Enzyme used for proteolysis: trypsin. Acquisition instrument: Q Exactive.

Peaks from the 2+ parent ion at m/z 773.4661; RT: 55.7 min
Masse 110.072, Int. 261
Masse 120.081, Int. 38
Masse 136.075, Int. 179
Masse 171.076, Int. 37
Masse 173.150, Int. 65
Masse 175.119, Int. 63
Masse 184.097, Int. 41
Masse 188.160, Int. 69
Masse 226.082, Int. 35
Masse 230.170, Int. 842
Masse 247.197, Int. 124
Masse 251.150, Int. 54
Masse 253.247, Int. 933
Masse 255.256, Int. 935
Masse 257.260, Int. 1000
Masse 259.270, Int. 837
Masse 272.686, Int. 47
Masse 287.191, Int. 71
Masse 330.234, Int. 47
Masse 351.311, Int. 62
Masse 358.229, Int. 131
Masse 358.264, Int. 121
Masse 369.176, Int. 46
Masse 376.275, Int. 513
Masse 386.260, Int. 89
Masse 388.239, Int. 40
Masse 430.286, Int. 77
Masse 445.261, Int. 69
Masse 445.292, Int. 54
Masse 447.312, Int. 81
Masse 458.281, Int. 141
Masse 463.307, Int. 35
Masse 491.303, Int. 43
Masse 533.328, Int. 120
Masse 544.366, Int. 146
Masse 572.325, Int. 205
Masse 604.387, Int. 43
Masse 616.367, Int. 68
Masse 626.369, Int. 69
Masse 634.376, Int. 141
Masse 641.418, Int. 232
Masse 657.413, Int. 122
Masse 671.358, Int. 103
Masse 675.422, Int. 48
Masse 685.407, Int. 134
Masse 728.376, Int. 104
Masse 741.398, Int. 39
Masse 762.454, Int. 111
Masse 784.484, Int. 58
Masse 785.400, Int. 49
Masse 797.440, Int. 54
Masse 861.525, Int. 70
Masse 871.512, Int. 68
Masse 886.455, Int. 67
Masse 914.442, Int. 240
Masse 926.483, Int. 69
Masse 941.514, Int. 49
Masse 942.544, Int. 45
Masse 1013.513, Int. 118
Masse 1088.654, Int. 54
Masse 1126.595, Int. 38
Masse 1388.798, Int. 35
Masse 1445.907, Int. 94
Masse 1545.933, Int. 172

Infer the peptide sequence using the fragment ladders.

Precursor m/z = 773.4661, charge = 2+, neutral mass = 1544.918 Da.

From the C-terminus, the y series, with water plus one proton (19.018) as its origin:
y1 376.275: +357.257 = K(+229.16)
y2 491.303: +115.028 = D
y3 604.387: +113.084 = L/I
y4 675.422: +71.035 = A
y5 762.454: +87.032 = S
y6 861.525: +99.071 = V
y8 1088.654: +227.129 = a gap consistent with A + R, or L/I + N, or Q + V
Interval from the last y ion to the full peptide (MH+): 457.27 = a gap consistent with D + L/I, or E + V, or M + P, after taking off the terminal +229.16

Starting from a proton (1.007), the b series reads from the N-terminus:
b? 458.281: +457.274 = a gap consistent with D + L/I, or E + V, or M + P, after taking off the terminal +229.16
b? 572.325: +114.044 = N
b? 685.407: +113.082 = L/I
b? 784.484: +99.077 = V
b? 871.512: +87.028 = S
b? 942.544: +71.032 = A
MH+ minus water minus the last b ion: 585.37 = a gap (residues unknown)

From these steps alone: {457.274}NLVSALDK(+229.16). Each L may be isoleucine.

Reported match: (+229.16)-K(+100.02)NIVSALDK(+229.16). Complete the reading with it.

(+229.16)-K(+100.02) weighs 457.274, for the gap of 457.274.
Peptide mass: 1544.918 Da (calculated).

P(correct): 90%
Annotation: 230.17 is cleaved tag; 376.28 is y1; 572.33 is b2; 1545.93 is precursor; 458.28 is b1; 685.41 is b3; 657.41 is a3; 358.26 is y1-H2O; 762.45 is y5; 430.29 is a1; 861.53 is y6; 871.51 is b5; 784.48 is b4; 1088.65 is y8; 675.42 is y4; 942.54 is b6; 491.30 is y2; 604.39 is y3